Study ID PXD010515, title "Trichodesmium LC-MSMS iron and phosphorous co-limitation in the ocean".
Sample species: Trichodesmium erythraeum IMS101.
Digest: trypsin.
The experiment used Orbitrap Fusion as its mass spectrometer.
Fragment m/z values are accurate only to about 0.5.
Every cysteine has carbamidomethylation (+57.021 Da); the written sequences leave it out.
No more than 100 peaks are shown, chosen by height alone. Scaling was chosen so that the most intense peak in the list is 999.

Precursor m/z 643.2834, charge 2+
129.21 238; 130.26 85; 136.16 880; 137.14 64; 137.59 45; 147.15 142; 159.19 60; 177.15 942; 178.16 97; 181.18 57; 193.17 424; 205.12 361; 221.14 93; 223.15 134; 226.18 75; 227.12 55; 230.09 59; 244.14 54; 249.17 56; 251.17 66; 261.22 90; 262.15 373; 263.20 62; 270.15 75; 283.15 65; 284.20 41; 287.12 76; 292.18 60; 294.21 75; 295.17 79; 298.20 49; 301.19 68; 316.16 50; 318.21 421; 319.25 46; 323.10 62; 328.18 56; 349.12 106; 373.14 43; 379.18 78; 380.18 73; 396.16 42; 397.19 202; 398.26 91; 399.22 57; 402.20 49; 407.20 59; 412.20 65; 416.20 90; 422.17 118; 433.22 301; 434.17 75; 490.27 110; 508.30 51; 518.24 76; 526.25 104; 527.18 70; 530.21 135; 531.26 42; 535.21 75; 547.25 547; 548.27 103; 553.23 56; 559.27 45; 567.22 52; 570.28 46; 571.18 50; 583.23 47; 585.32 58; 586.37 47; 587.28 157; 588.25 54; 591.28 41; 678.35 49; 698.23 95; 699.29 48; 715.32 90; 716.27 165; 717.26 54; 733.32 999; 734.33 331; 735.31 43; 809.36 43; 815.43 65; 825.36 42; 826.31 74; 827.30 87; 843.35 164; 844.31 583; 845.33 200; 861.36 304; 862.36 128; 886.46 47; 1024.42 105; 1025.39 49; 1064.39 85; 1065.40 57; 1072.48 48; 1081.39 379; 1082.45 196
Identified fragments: 147.15 -> y(1) +K, 261.22 -> y(2) +N, 318.21 -> y(3) +G, 433.22 -> y(4) +D, 547.25 -> y(5) +N, 733.32 -> y(6) +W, 861.36 -> y(7) +Q, 1024.42 -> y(8) +Y, 1081.39 -> y(9) +G, 205.12 -> b(2) +GF, 262.15 -> b(3) +G, 553.23 -> b(5) +YQ, 129.21 -> y(1)-H2O, 301.19 -> y(3)-NH3, 416.20 -> y(4)-NH3, 530.21 -> y(5)-NH3, 715.32 -> y(6)-H2O, 716.27 -> y(6)-NH3, 843.35 -> y(7)-H2O, 422.17 -> y(7)-H2O^2+, 1064.39 -> y(9)-NH3, 407.20 -> b(4)-H2O, 535.21 -> b(5)-H2O, 177.15 -> a(2), 397.19 -> a(4), 825.36 -> a(7), 136.16 -> Y immonium, 159.19 -> W immonium, 434.17 -> y(4) M+1, 531.26 -> y(5)-NH3 M+1, 548.27 -> y(5) M+1, 717.26 -> y(6)-NH3 M+1, 734.33 -> y(6) M+1, 862.36 -> y(7) M+1, 1065.40 -> y(9)-NH3 M+1, 1082.45 -> y(9) M+1
Possible peptides:
1. GFGYQWNDGNK	99%
Mods: none; Explained intensity: 62%; Bonds covered: 9 of 10; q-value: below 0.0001; From protein: Photosystem I reaction center subunit XI (Tery_2485, Q111Y1); Protein positions: 145-155; Protein's organism: Trichodesmium erythraeum; Order not fixed by the main ion series: G1-F2